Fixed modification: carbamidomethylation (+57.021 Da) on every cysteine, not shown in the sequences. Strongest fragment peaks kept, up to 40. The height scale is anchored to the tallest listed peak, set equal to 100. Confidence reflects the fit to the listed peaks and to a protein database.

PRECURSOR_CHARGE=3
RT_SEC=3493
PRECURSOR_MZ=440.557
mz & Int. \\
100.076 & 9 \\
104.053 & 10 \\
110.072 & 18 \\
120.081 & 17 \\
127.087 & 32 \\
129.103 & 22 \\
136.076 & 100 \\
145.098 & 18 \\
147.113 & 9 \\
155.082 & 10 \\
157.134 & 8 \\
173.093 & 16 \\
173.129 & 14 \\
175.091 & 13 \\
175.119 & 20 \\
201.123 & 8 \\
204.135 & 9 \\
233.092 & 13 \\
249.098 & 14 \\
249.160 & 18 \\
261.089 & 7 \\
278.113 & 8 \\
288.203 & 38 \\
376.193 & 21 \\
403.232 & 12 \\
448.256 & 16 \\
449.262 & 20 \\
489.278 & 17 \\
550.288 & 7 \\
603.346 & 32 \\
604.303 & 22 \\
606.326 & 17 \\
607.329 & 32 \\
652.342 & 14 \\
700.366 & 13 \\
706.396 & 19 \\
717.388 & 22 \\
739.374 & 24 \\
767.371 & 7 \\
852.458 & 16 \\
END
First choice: AMQHISYLNSR, 99%
Modified residues: none
Calculated mass: 1318.6452 Da
Matched intensity: 35%
Protein match: Calsyntenin-1 (CLSTN1, O94985)
Species: Homo sapiens
Neutral mass: 1318.649 Da
Residues the ladder does not order: A1-H4, N9-S10
Marked peaks: 104.053 Imm-M | 110.072 Imm-H | 136.076 Imm-Y | 175.091 a2 | 175.119 y1 | 376.193 y3 | 489.278 y4 | 550.288 y9-H2O^2 | 652.342 y5 | 739.374 y6 | 852.458 y7

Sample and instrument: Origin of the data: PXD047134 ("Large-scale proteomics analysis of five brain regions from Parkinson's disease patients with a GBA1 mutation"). Sample organism: Homo sapiens. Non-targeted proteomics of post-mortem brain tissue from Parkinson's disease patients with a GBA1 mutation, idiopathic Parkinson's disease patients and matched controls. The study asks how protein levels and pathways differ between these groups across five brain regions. Sample conditions: material: brain tissue; clinical group: idiopathic Parkinson's disease. Digestion: trypsin. The measurements used Q Exactive HF as the mass spectrometer and HCD for fragmentation.